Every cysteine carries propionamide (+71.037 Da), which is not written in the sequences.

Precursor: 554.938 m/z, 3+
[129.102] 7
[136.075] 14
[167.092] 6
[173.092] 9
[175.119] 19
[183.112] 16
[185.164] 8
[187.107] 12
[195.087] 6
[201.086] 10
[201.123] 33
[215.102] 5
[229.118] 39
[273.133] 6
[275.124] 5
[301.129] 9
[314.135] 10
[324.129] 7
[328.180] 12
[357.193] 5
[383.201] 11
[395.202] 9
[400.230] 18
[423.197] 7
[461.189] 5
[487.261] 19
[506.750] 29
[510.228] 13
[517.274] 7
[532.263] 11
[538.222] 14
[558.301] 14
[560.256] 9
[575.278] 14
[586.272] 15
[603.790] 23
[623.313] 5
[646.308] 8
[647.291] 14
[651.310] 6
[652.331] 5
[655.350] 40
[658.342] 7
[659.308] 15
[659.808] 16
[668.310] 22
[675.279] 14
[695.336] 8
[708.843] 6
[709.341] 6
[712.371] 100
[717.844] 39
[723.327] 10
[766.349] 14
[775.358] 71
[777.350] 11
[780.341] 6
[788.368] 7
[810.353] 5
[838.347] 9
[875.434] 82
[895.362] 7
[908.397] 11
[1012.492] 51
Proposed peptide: IDVEGHHYGPASPQR, 99%
Monoisotopic mass: 1661.7910 Da | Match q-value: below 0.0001 | Protein: Glycerophosphocholine cholinephosphodiesterase ENPP6 (ENPP6, Q6UWR7) | Residues: 192-206 | Species: Homo sapiens | Neutral mass: 1661.792 Da
Ions assigned:
[129.102] 7 "unknown"
[136.075] 14 "Imm-Y"
[167.092] 6 "internal GH-CO"
[173.092] 9 "unknown"
[175.119] 19 "y1"
[183.112] 16 "unknown"
[185.164] 8 "unknown"
[187.107] 12 "internal DV-CO"
[195.087] 6 "internal GH"
[201.086] 10 "unknown"
[201.123] 33 "a2"
[215.102] 5 "internal DV"
[229.118] 39 "b2"
[273.133] 6 "internal HY-CO"
[275.124] 5 "internal HH"
[301.129] 9 "internal HY"
[314.135] 10 "unknown"
[324.129] 7 "internal EGH"
[328.180] 12 "unknown"
[357.193] 5 "unknown"
[383.201] 11 "y3-NH3"
[395.202] 9 "unknown"
[400.230] 18 "y3"
[423.197] 7 "internal VEGH"
[461.189] 5 "internal EGHH"
[487.261] 19 "y4"
[506.750] 29 "y9(2+)"
[510.228] 13 "unknown"
[517.274] 7 "unknown"
[532.263] 11 "unknown"
[538.222] 14 "unknown"
[558.301] 14 "y5"
[560.256] 9 "unknown"
[575.278] 14 "y10(2+)"
[586.272] 15 "unknown"
[603.790] 23 "y11(2+)"
[623.313] 5 "a6"
[646.308] 8 "unknown"
[647.291] 14 "unknown"
[651.310] 6 "b6"
[652.331] 5 "unknown"
[655.350] 40 "y6"
[658.342] 7 "unknown"
[659.308] 15 "y12-H2O(2+)"
[659.808] 16 "y12-H2O(2+) iso1"
[668.310] 22 "y12(2+)"
[675.279] 14 "unknown"
[695.336] 8 "unknown"
[708.843] 6 "y13-H2O(2+)"
[709.341] 6 "y13-H2O(2+) iso1"
[712.371] 100 "y7"
[717.844] 39 "y13(2+)"
[723.327] 10 "unknown"
[766.349] 14 "y14-H2O(2+)"
[775.358] 71 "y14(2+)"
[777.350] 11 "unknown"
[780.341] 6 "unknown"
[788.368] 7 "b7"
[810.353] 5 "unknown"
[838.347] 9 "unknown"
[875.434] 82 "y8"
[895.362] 7 "unknown"
[908.397] 11 "unknown"
[1012.492] 51 "y9"

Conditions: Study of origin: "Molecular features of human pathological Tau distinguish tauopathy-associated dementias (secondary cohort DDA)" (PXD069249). The sample was sourced from Homo sapiens. The sample: material: brain tissue, Brodmann area 39; extract: sarkosyl-insoluble fraction; clinical group: progressive supranuclear palsy. The protease used was trypsin. Recorded with HCD fragmentation (instrument: Q Exactive HF).